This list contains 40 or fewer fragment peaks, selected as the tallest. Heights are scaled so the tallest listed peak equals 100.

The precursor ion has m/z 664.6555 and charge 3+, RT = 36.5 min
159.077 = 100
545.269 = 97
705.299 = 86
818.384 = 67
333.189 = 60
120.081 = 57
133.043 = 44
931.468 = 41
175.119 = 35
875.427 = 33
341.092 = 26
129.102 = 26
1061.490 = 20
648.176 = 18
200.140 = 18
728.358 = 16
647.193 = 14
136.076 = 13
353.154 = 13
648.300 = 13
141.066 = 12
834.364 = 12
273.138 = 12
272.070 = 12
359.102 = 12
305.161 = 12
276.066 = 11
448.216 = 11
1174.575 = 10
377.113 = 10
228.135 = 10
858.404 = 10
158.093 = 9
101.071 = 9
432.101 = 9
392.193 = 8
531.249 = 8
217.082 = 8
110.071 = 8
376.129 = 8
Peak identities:
Imm-Q 101.071
Imm-F 120.081
Imm-C(cam) 133.043
int GT-H2O 141.066
y1-NH3+ 158.093
int GT 159.077
y1+ 175.119
a2+ 200.140
b2+ 228.135
y5++ 273.138
y3+ 333.189
y6++ 353.154
y4+ 448.216
b8++ 531.249
y5+ 545.269
y6+ 705.299
b6+ 728.358
y7+ 818.384
b7-NH3+ 858.404
b7+ 875.427
y8+ 931.468
b8+ 1061.490
b9+ 1174.575
Ranked matches:
  NLKQEDFE[Carbamidomethyl]LLC[Carbamidomethyl]PDGTR | fairly high
Calculated mass: 1990.9418 Da
Matched intensity: 78%
Backbone bonds with an ion: 10 of 15
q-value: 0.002
Residues the ladder does not order: N1-L2, K3-D6, G14-T15

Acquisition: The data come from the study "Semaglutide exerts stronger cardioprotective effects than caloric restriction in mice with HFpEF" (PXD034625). The specimen is from Mus musculus. Recorded for this sample: material: blood plasma. Peptides were produced with trypsin as the protease. Peptide fragmentation: HCD.